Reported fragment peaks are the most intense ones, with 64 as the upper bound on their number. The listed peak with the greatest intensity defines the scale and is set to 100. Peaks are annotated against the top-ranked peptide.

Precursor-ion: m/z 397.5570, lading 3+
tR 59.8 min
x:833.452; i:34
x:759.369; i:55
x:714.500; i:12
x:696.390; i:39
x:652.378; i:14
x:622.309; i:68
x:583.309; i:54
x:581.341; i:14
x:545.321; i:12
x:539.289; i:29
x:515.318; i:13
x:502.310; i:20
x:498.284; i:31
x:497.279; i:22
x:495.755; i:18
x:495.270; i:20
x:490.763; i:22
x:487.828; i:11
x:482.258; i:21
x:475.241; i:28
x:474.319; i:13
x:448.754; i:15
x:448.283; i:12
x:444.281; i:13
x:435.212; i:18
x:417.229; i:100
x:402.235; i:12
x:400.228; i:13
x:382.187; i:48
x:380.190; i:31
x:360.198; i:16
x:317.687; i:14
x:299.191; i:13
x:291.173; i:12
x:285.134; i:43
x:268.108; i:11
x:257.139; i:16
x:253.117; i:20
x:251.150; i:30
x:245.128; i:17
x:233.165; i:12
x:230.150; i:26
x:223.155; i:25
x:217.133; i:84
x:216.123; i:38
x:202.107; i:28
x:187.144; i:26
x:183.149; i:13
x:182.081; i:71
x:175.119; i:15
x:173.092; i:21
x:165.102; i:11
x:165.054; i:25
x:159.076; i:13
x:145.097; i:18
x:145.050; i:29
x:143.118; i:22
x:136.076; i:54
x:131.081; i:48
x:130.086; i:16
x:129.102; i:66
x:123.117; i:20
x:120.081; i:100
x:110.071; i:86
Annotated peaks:
immonium H: 110.071
immonium F: 120.081
immonium Y: 136.076
y1: 182.081
a2: 183.149
y2: 253.117
int. PFH: 382.187
int. TKTA: 402.235
y7++: 417.229
int. ITKT: 444.281
y4: 482.258
y8++: 490.763
b4: 495.270
y9++: 539.289
y5: 583.309
y6: 696.390
y7: 833.452
Possible identities: {"LPFHITKTAY": "99%"}
Formula: C58H87N13O14
Calculated mass: 1189.6495 Da
Mass error: -0.3 ppm
Explained intensity: 39%
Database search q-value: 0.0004
Protein match: P2Y purinoceptor 6 (P2RY6, Q15077)
Observed mass: 1189.649 Da
Order taken from the database: K7-T8

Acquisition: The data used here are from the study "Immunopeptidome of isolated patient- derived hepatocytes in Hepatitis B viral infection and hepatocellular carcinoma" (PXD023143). The sample derives from Homo sapiens. Experimental condition: extract: HLA-I bound peptides (immunoprecipitation). Enzyme: none (no digestion step). Measured on Orbitrap Fusion Lumos (HCD).